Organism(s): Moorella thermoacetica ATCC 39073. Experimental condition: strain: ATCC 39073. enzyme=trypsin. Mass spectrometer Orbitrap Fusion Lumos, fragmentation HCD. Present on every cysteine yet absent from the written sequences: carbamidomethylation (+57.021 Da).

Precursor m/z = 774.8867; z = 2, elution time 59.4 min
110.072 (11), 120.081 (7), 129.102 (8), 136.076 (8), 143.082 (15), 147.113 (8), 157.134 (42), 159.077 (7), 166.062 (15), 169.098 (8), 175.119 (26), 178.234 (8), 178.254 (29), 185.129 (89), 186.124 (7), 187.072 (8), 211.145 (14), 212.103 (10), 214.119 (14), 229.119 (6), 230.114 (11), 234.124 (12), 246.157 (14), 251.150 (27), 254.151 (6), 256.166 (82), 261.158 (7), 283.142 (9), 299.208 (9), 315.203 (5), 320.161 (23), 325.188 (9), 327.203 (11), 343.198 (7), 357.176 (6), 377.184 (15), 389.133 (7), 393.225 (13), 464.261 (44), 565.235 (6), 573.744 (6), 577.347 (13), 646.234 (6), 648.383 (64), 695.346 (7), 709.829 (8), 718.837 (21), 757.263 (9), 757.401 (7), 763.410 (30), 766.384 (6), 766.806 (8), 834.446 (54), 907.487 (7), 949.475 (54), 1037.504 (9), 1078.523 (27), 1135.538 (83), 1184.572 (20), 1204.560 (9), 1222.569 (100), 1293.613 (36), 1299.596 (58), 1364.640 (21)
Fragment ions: 175.119: y(1); 246.157: y(2); 393.225: y(3); 464.261: y(4); 577.347: y(5); 648.383: y(6); 763.410: y(7); 834.446: y(8); 949.475: y(9); 1078.523: y(10); 1135.538: y(11); 1222.569: y(12); 1293.613: y(13); 1364.640: y(14); 185.129: b(2); 256.166: b(3); 327.203: b(4); 1204.560: y(12)-H2O; 709.829: y(15)-NH3^2; 157.134: a(2); 299.208: a(4); 143.082: int. AA; 159.077: int. AS; 187.072: int. GE; 212.103: int. AAS-H2O; 214.119: int. AAA; 230.114: int. AAS; 389.133: int. SGED; 120.081: F immonium
Likeliest peptide: LAAASGEDADAIAFAR, 0.99
Formula: C66H105N19O24
Calculated mass: 1547.7580 Da
Precursor error: +0.6 ppm
Cleavages seen: 14 of 15
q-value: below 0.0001